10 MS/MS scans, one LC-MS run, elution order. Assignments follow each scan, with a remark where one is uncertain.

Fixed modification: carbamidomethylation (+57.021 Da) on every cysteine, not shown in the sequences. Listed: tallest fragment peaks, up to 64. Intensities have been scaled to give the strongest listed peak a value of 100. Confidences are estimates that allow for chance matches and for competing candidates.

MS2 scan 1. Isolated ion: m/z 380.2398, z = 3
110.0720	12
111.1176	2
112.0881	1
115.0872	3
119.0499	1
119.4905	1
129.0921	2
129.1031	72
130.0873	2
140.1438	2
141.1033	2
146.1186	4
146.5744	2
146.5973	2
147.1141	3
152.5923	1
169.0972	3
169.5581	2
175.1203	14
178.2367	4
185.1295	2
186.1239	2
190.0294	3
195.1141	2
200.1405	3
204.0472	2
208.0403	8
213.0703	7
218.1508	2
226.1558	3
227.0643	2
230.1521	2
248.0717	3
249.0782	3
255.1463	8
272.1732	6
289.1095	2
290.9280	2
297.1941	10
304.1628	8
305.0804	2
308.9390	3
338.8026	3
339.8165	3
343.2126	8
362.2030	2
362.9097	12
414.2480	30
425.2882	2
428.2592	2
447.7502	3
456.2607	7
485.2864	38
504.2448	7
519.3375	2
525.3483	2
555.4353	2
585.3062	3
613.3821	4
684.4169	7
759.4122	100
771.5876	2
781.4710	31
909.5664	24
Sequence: TKKPAKAAAPR
Conf.: 99%
Modified residues: none
Elemental formula: C50H91N17O13
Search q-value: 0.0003
Species: Mus musculus
Matched peaks: y5 485.2864 | y8 781.4710 | y4 414.2480 | y9 909.5664 | y1 175.1203 | internal KPA 297.1941 | y3 343.2126 | y2-NH3 255.1463 | y7 684.4169 | y2 272.1732 | y6 613.3821 | internal KKPA 425.2882 | b2 230.1521 | y10^2 519.3375 | imm R-NH3 112.0881

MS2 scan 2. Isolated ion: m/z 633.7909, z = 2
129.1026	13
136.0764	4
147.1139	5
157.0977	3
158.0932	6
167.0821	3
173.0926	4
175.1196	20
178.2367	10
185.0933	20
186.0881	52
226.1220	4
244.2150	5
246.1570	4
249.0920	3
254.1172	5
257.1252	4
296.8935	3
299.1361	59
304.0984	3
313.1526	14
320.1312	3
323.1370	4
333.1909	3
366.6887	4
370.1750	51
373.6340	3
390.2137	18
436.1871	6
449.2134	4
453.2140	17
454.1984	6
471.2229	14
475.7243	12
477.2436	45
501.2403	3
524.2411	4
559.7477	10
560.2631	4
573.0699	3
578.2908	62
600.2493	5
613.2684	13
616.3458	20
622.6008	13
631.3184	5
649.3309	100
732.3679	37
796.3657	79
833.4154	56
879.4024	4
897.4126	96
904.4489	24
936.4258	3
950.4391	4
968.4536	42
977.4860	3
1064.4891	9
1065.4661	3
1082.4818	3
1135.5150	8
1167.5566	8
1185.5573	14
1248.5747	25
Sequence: [Acetyl]-AANATM[Oxidation]ATSGSAR
Conf.: 99%
Modified residues: acetylation on the N-terminus and oxidation on M6
Elemental formula: C48H83N17O21S
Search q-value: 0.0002
Species: Mus musculus
Matched peaks: y7 649.3309 | y9 897.4126 | y8 796.3657 | y6 578.2908 | b3 299.1361 | y9-CH4SO 833.4154 | internal AN 186.0881 | b4 370.1750 | y5 477.2436 | y10 968.4536 | y8-CH4SO 732.3679 | y10-CH4SO 904.4489 | y1 175.1196 | b2 185.0933 | y4 390.2137 | b5-H2O 453.2140 | b5 471.2229 | y10-H2O^2 475.7243 | y11-H2O 1064.4891 | y12-H2O 1135.5150 | b5-NH3 454.1984 | y1-NH3 158.0932 | b6-H2O 600.2493 | y7-H2O 631.3184 | y9^2 449.2134 | y9-H2O 879.4024 | y2 246.1570 | internal ANA 257.1252 | y10-H2O 950.4391 | internal AT 173.0926 | internal ATM[Oxidation] 320.1312 | y11-NH3 1065.4661 | y11 1082.4818 | y3 333.1909 | a2 157.0977 | internal TM[Oxidation] 249.0920 | b2-H2O 167.0821

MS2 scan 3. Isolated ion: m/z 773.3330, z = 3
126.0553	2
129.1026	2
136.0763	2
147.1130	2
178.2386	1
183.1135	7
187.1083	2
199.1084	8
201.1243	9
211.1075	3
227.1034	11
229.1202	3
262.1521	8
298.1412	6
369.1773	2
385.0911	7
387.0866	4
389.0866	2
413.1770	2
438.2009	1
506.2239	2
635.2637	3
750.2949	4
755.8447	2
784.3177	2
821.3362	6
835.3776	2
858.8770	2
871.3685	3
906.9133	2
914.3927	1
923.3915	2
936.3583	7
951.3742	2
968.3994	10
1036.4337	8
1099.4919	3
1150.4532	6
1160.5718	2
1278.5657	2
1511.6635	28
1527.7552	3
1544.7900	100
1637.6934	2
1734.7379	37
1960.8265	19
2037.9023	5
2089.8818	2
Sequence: EVEPEPTEEKDVDADEEDSR
Conf.: 99%
Modified residues: none
Elemental formula: C93H144N24O45
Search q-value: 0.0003
Species: Mus musculus
Matched peaks: y15 1734.7379 | y17 1960.8265 | a2 201.1243 | y2 262.1521 | y18-H2O^2 1036.4337 | y8 936.3583 | y7 821.3362 | y10 1150.4532 | y6 750.2949 | b2 229.1202 | b2-H2O 211.1075 | y5 635.2637 | y11 1278.5657 | y14 1637.6934 | y16-H2O^2 923.3915 | y18 2089.8818 | y4 506.2239 | y15-H2O^2 858.8770

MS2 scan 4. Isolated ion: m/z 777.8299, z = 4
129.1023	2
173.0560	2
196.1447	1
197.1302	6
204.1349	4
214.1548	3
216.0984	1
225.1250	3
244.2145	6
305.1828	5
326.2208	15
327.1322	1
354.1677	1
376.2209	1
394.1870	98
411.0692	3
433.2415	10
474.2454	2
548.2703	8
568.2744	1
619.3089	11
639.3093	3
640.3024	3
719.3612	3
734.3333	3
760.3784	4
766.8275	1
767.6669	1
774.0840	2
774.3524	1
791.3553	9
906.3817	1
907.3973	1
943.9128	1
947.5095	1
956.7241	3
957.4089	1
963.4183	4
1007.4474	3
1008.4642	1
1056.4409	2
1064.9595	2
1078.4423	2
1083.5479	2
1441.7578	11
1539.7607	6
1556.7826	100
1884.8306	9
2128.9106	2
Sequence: QLESQALEEKERDDDDEDGDGDADGATGK
Conf.: 90%
Modified residues: none
Elemental formula: C121H190N36O60
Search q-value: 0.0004
Species: Mus musculus
Matched peaks: y7 619.3089 | y5 433.2415 | b16-NH3 1884.8306 | y9 791.3553 | y6 548.2703 | y3 305.1828 | y2 204.1349 | b6-NH3 640.3024 | b6-H2O 639.3093 | y8 734.3333 | a2 214.1548 | b2-NH3 225.1250 | y1-H2O 129.1023 | internal DG 173.0560 | y12 1078.4423 | y10 906.3817 | y4 376.2209 | b5-H2O 568.2744 | internal SQ 216.0984 | b3-NH3 354.1677

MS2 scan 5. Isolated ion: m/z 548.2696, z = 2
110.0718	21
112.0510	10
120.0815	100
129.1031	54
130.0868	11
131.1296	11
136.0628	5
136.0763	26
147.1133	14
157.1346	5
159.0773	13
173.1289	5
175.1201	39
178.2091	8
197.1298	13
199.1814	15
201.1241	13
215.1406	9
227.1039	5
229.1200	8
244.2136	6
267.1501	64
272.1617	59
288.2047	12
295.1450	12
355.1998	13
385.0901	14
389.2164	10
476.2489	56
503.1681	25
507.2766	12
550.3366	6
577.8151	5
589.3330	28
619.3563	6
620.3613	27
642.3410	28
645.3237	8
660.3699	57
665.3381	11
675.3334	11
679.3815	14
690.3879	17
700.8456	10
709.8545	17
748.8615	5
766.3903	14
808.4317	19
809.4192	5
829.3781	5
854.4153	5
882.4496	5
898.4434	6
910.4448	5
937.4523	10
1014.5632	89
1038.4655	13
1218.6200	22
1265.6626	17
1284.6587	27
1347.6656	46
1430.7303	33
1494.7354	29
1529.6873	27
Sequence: ASEEEYVIR
Conf.: 90%
Modified residues: none
Elemental formula: C47H74N12O18
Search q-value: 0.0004
Species: Mus musculus
Matched peaks: y1 175.1201 | imm Y 136.0763 | y6 808.4317 | y5 679.3815 | b2 159.0773 | y2 288.2047 | y4 550.3366

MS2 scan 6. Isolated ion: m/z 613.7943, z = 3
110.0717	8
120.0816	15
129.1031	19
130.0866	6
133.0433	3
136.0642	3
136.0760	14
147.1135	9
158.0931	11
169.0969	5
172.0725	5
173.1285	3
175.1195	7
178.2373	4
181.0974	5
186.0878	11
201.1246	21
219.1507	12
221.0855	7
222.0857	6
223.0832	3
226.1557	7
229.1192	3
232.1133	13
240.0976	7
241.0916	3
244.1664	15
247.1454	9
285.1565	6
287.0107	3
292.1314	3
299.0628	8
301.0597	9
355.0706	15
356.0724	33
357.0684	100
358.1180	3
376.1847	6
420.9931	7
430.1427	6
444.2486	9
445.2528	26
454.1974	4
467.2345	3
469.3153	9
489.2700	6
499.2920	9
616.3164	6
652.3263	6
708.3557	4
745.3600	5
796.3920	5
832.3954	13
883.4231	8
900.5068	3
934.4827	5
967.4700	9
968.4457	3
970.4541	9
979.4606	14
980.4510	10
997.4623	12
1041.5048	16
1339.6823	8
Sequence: no peptide assigned

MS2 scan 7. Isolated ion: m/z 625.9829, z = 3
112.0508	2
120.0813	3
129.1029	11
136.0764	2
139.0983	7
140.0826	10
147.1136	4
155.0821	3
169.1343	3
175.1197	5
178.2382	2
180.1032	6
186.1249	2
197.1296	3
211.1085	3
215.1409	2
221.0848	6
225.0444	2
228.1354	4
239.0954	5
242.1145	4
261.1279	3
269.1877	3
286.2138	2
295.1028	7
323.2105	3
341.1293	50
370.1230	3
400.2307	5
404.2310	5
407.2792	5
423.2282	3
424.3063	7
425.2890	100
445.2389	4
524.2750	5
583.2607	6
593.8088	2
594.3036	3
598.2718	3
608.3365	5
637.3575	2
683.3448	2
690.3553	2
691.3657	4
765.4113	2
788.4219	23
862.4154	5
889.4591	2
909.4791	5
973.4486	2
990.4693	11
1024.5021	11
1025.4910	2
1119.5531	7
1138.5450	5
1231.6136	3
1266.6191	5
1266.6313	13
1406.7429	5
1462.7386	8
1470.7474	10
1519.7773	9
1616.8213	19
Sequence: GTTPGPVFTETPGPHPQR
Conf.: 99%
Modified residues: none
Elemental formula: C83H126N24O26
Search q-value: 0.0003
Species: Mus musculus
Matched peaks: y7 788.4219 | y15 1616.8213 | y14 1519.7773 | y13 1462.7386 | y10 1119.5531 | y3 400.2307 | y11 1266.6191 | y1 175.1197 | y6 691.3657 | y8^2 445.2389 | b3-H2O 242.1145 | imm F 120.0813 | y8 889.4591 | y12^2 683.3448

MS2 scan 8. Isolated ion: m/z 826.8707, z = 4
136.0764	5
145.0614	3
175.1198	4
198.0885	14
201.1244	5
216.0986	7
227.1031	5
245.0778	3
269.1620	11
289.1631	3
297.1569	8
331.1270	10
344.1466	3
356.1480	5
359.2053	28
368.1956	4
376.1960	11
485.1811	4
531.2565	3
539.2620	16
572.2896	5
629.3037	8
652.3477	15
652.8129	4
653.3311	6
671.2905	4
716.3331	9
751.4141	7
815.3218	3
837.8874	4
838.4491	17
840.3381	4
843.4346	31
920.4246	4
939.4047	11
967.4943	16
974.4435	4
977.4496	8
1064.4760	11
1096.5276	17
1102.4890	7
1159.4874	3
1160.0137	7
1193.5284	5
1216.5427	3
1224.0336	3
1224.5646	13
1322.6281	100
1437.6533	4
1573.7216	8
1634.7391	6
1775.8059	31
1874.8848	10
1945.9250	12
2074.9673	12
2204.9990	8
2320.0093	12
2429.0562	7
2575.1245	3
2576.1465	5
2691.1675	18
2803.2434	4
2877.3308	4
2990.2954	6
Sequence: GGTVADLDEQDEEAVTTGGKEDEDPSKGDPSR
Conf.: 99%
Modified residues: none
Elemental formula: C132H210N38O61
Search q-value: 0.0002
Species: Mus musculus
Matched peaks: y8 843.4346 | y17 1775.8059 | y3 359.2053 | y25 2691.1675 | b3-H2O 198.0885 | y19 1945.9250 | y20 2074.9673 | y18 1874.8848 | b4-H2O 297.1569 | y15 1573.7216 | y23-H2O 2429.0562 | b3 216.0986 | y21^2 1102.4890 | y22^2 1160.0137 | y28 2990.2954 | y24 2576.1465 | y16^2 837.8874 | b5-H2O 368.1956 | y1 175.1198 | y5 531.2565 | y23^2 1224.0336 | internal DLD 344.1466

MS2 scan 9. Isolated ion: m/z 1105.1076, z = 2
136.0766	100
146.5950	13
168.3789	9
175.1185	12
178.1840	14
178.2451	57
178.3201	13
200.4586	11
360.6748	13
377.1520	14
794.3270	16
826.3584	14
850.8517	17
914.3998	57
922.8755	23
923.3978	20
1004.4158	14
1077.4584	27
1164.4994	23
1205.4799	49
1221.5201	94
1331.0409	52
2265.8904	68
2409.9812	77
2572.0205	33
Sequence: none found

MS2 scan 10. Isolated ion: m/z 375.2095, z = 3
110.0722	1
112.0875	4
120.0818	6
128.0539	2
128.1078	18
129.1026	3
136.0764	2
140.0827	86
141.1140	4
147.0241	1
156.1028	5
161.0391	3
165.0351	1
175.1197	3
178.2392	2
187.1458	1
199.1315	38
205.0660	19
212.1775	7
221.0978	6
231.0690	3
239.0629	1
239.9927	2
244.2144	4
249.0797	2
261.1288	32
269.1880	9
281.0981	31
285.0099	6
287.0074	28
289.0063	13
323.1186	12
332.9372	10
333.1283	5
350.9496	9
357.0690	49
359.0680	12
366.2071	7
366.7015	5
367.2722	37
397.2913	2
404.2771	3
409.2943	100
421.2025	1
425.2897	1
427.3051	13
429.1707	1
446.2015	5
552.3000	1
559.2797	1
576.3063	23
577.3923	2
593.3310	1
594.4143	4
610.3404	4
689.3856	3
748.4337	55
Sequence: no peptide assigned

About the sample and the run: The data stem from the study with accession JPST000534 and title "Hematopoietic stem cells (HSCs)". The sample derives from Mus musculus. Recorded for this sample: material: hematopoietic stem cells. Digest: trypsin. The data come from Orbitrap Fusion Lumos.